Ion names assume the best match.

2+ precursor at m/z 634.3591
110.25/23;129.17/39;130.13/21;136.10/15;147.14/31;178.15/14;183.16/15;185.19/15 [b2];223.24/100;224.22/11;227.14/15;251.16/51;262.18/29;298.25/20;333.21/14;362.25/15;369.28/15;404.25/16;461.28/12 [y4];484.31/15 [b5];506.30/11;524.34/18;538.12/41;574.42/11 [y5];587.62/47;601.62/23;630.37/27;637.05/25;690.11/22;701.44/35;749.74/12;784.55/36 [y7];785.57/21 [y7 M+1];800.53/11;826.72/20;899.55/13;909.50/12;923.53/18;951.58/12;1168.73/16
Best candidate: LAANNPLLTGQR
Confidence: good, 90%
Theoretical neutral mass: 1266.7044 Da
Mass error: -0.6 ppm
Share of listed intensity explained: 12%
Bonds covered: 4 of 11
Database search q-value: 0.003
Taxon: Exaiptasia diaphana
Order not fixed by the main ion series: L1-A2, A3-N5, P6-L7, T9-R12

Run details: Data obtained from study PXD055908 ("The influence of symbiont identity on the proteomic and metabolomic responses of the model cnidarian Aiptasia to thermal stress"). Sample from Exaiptasia diaphana. Recorded for this sample: material: host tissue fraction (symbionts removed). The digestion used trypsin. The mass spectrometer used was Orbitrap Fusion Lumos, with HCD as the fragmentation method. MS2 resolution: low (0.5 m/z tolerance).